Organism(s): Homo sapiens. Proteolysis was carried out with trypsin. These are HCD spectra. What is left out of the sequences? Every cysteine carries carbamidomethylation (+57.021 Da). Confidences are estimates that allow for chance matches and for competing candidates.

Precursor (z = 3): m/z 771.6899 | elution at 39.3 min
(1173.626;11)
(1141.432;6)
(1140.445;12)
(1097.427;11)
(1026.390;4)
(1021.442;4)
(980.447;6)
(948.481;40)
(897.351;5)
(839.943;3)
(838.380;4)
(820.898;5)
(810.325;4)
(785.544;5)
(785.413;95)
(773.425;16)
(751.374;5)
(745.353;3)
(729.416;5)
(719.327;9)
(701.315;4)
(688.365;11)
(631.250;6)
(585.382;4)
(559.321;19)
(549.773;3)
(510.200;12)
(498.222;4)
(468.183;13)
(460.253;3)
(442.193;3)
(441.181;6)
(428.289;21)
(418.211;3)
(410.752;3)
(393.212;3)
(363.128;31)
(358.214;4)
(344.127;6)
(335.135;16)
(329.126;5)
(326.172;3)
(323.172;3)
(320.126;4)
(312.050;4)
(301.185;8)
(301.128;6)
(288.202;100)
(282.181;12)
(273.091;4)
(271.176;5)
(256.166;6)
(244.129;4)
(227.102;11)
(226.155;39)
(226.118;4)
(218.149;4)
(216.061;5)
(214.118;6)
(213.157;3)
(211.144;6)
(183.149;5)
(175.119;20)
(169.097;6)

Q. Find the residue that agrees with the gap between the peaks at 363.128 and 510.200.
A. The observed gap, 147.072, agrees with the residue mass of phenylalanine (F), 147.068.

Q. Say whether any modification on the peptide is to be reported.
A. Yes, list carbamylation on the N-terminus.

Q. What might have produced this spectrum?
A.
- (carb)-GDFFYHSENPKYPEVGDLR: 0.99

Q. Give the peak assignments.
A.
288.202,y2
785.413,y7
948.481,y8
226.155,internal PK
363.128,b3
175.119,y1
559.321,y5
335.135,a3
468.183,internal HSEN
510.200,b4
1140.445,b9
227.102,internal PE
688.365,y6
1173.626,y10
301.128,internal YH
820.898,y14++
216.061,b2
897.351,b7
271.176,y2-NH3
498.222,internal PEVGD
810.325,b6
1026.390,b8
393.212,y7++
460.253,y4
326.172,internal PEV